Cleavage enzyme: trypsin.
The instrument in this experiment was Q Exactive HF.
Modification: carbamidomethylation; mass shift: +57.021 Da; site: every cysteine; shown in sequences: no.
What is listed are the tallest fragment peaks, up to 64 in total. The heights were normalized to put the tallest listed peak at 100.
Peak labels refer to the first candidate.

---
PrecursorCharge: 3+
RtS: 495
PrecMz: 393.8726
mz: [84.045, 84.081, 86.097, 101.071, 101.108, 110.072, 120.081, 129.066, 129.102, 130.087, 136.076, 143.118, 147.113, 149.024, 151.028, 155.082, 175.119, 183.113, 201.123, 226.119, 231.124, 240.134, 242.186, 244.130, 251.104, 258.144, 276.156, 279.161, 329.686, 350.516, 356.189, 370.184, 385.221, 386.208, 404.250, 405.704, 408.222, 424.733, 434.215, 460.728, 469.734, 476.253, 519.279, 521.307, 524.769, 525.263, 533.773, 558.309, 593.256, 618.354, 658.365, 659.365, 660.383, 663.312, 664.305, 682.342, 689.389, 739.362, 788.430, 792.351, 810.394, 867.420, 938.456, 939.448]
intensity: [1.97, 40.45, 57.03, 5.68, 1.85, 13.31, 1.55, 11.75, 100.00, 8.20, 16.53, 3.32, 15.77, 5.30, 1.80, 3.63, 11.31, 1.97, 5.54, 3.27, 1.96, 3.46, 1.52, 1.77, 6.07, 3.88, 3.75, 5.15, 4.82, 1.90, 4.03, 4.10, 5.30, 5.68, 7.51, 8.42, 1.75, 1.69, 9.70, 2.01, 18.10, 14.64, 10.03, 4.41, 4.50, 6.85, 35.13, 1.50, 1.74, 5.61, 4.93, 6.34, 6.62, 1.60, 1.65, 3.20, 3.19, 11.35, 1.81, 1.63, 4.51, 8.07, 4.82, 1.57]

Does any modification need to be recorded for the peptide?
No, there is none to report.

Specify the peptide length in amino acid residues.
Residue count: 9.

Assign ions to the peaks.
y1 +R 175.119, y5 660.383, y6 +Q 788.430, y7²⁺ +Y 476.253, y8²⁺ +D 533.773, y6-NH3²⁺ 386.208, y8-H2O²⁺ 524.769, y8-NH3²⁺ 525.263, a2 201.123, imm Q-NH3 84.045, imm K-NH3 84.081, imm L/I 86.097, imm Q 101.071, imm K 101.108, imm Y 136.076

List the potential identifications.
LDYQDKNKR, 0.85 / anything else, 0.15
Probable co-eluting peptide: IKAGAGYDKEK, charge 3, m/z 393.88; its peaks: y1 147.113, b2 242.186, y2 276.156, y3 404.250, y4 519.279, y5 682.342, y6 739.362, y7 810.394, y8 867.420, y9 938.456